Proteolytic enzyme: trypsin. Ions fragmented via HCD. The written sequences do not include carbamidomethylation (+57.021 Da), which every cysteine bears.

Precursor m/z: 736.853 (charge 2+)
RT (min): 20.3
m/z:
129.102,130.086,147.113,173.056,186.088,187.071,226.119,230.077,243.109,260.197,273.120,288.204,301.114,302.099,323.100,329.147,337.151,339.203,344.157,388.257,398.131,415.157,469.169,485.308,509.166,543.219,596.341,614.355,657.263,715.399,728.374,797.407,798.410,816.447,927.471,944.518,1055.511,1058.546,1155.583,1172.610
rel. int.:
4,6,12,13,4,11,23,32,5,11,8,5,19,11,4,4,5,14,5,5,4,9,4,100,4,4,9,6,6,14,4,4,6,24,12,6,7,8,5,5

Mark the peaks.
147.113: y1 +K, 260.197: y2 +L, 388.257: y3 +Q, 485.308: y4 +P, 614.355: y5 +E, 715.399: y6 +T, 816.447: y7 +T, 1058.546: y9 +NQ, 230.077: b2 +[Carbamyl]-AD, 301.114: b3 +A, 415.157: b4 +N, 657.263: b6 +NQ, 129.102: y1-H2O, 130.086: y1-NH3, 596.341: y5-H2O, 927.471: y8-NH3, 398.131: b4-NH3, 273.120: a3, 186.088: int AN, 187.071: int DA, 226.119: int PQ, 243.109: int NQ, 339.203: int PQL, 344.157: int NQT

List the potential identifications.
[Carbamyl]-ADANNQTTEPQLK
Match probability: 0.99

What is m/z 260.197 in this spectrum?
That's y2 at m/z 260.197, in other words the last 2 residues (LK), charge 1+.

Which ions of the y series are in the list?
y1, y2, y3, y4, y5, y6, y7 and y9.

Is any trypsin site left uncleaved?
No.

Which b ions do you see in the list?
b2, b3, b4 and b6.